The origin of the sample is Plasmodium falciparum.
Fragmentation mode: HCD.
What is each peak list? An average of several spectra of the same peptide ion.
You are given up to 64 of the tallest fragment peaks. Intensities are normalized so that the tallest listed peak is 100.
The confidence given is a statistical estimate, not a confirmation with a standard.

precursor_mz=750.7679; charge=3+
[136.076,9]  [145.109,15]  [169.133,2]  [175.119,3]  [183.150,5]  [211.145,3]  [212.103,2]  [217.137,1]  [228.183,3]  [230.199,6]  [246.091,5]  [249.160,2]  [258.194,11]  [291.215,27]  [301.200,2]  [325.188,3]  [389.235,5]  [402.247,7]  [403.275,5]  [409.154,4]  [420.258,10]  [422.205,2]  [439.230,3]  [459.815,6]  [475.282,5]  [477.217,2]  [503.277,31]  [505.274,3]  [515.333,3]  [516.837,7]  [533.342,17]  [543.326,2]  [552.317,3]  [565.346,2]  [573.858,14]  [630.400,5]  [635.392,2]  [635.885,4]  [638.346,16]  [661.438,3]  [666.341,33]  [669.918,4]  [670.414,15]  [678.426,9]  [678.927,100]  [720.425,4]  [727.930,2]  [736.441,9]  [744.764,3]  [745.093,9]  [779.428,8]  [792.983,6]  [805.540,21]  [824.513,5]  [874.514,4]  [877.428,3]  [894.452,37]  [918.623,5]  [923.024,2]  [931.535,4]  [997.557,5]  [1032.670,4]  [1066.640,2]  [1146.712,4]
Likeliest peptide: (+144.10)-LMNYIDPLNNIK(+144.10)LEK(+144.10) (confidence 99%)
Calculated monoisotopic mass: 2249.2819 Da; Bond coverage: 14 of 14
Fragment annotation: 136.076 imm(Y) | 145.109 tag ion | 183.150 int PL-CO | 211.145 int PL | 230.199 a1 | 246.091 int MN | 258.194 b1 | 291.215 y1 | 325.188 int PLN | 389.235 b2 | 402.247 y2-H2O | 403.275 y4++ | 409.154 int MNY | 420.258 y2 | 439.230 int PLNN | 459.815 y5++ | 475.282 a3 | 503.277 b3 | 515.333 y3-H2O | 516.837 y6++ | 533.342 y3 | 552.317 int PLNNI | 565.346 y7-NH3++ | 573.858 y7++ | 630.400 y8++ | 638.346 a4 | 666.341 b4 | 669.918 y9-H2O++ | 670.414 y9-NH3++ | 678.927 y9++ | 727.930 y10-NH3++ | 736.441 y10++ | 744.764 prec-H2O+++ | 745.093 prec-NH3+++ | 779.428 b5 | 792.983 y11++ | 805.540 y4 | 824.513 int PLNNIK(+144.10) | 874.514 y12++ | 877.428 b6-NH3 | 894.452 b6 | 918.623 y5 | 923.024 y13-NH3++ | 931.535 y13++ | 1032.670 y6 | 1146.712 y7